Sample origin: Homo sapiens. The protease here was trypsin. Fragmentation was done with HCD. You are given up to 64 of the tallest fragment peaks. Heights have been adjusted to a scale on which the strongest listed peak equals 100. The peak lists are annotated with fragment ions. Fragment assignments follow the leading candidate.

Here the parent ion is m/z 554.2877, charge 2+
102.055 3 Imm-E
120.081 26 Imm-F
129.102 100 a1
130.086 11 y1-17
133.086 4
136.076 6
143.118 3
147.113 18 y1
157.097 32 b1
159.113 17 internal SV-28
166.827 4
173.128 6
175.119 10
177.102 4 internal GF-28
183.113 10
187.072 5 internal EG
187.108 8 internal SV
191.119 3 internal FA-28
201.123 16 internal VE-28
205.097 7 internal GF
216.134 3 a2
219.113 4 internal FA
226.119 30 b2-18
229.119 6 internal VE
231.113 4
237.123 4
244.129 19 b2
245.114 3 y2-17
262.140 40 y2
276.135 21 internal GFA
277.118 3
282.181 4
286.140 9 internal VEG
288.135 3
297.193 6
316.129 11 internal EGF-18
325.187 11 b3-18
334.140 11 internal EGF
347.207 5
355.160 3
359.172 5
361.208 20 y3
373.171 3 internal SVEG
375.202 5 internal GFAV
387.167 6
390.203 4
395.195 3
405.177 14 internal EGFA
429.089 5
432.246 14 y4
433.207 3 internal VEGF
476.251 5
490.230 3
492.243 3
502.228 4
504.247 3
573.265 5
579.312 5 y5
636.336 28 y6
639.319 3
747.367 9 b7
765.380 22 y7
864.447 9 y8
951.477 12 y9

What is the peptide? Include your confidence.
(carb)-LSVEGFAVDK [near certain]

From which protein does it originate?
Puromycin-sensitive aminopeptidase (NPEPPS, P55786), residues 854 to 863.

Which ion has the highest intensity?
At m/z 129.102: a1, corresponding to the first residue (L), charge 1+, minus CO.